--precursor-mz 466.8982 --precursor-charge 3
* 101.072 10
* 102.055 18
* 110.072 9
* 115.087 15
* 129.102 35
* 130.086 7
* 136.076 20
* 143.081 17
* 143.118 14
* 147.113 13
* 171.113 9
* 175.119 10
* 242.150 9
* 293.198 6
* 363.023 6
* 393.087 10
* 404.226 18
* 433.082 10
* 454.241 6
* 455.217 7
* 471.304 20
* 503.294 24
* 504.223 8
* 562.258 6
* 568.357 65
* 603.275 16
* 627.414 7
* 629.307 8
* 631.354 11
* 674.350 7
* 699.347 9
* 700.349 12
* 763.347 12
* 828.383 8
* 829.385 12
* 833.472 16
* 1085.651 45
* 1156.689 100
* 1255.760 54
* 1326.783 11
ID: KNC(+57.02)TYTQVQTR (0.90)
Modifications: carbamidomethylation on C3
Molecular formula: C57H95N19O20S
Calculated mass: 1397.6721 Da
Precursor error: +0.4 ppm
Share of listed intensity explained: 15%
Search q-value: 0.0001
Measured neutral mass: 1397.673 Da
What each peak is:
y1 175.119
y3 404.226
y4 503.294
y5 631.354
b4 504.223
b9++ 562.258
imm. Q 101.072
imm. Y 136.076

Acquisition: Taxon: Homo sapiens. Sample details: strain: HCT116; material: cells; treatment: DSP crosslinking; extract: immunoprecipitation, on-bead tryptic digest. Protein digestion was performed with trypsin. The mass spectrometer was Q Exactive Plus. Peaks come from MaxQuant's processed lists, in which most multiply charged fragments are given as 1+.